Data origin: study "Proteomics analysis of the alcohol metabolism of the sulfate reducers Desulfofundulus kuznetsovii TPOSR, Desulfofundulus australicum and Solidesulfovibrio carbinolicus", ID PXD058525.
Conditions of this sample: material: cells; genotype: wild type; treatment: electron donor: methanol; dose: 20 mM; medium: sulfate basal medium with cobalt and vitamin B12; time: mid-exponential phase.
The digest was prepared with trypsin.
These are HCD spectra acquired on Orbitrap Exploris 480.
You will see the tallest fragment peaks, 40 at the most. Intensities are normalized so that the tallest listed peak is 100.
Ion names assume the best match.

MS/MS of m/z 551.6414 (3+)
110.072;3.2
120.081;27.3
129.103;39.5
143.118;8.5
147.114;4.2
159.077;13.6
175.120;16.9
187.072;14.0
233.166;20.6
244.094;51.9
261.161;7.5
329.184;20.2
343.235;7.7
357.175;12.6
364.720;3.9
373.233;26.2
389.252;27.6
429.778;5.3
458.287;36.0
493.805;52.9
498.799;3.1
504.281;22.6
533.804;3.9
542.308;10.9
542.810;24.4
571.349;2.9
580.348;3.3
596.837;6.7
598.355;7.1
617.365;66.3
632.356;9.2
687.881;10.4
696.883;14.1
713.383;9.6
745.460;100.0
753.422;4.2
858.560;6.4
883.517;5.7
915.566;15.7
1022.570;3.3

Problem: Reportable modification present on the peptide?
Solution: Negative.

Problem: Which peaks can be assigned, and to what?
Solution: 110.072 immonium H, 120.081 immonium F, 129.103 y1-H2O, 147.114 y1, 233.166 a2, 261.161 b2, 343.235 y3, 596.837 y11++, 632.356 y12++, 687.881 y13-H2O++, 696.883 y13++, 753.422 y14++, 1022.570 y9

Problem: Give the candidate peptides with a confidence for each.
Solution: FLEAGLDDHLAKPVK (very high, 99%)
Likely interfering peptide: DAGIKLDTLR/2 at m/z 551.32, with 175.120 y1, 187.072 b2, 244.094 b3, 389.252 y3, 504.281 y4, 598.355 b6, 617.365 y5, 713.383 b7, 745.460 y6, 915.566 y8